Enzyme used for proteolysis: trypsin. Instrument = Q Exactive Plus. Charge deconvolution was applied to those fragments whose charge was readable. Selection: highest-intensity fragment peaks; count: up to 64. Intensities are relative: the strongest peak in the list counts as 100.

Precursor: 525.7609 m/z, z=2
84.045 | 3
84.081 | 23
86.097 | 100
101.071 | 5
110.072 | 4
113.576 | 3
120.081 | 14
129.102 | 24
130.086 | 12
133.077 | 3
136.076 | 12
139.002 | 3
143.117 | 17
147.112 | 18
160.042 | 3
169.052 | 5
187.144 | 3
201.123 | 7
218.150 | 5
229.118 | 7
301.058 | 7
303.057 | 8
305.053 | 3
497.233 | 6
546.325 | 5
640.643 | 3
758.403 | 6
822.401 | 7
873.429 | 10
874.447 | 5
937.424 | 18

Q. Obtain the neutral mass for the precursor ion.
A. 1049.507 Da. Working: subtract the proton mass 1.00728 from the m/z, then multiply by 2.

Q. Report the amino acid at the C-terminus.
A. K, that is, lysine.

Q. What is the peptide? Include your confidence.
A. IDEM[+15.9949]NTLAK
Conf.: 0.99

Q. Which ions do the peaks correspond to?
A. 84.045 -> immonium E-H2O, 84.081 -> immonium K-NH3, 86.097 -> immonium L/I, 129.102 -> y1-H2O, 130.086 -> y1-NH3, 147.112 -> y1, 201.123 -> a2, 218.150 -> y2, 229.118 -> b2, 546.325 -> y5, 758.403 -> y7-CH4SO, 822.401 -> y7, 873.429 -> y8-CH4SO, 937.424 -> y8

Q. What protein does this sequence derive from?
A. Alpha/beta hydrolase (SAMN05444388_10819, A0A1M5R5F9), residues 377 to 385.

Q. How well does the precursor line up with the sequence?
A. From the calculated m/z, 525.7604, an error of +0.9 ppm follows.

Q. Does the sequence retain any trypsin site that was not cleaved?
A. No missed sites.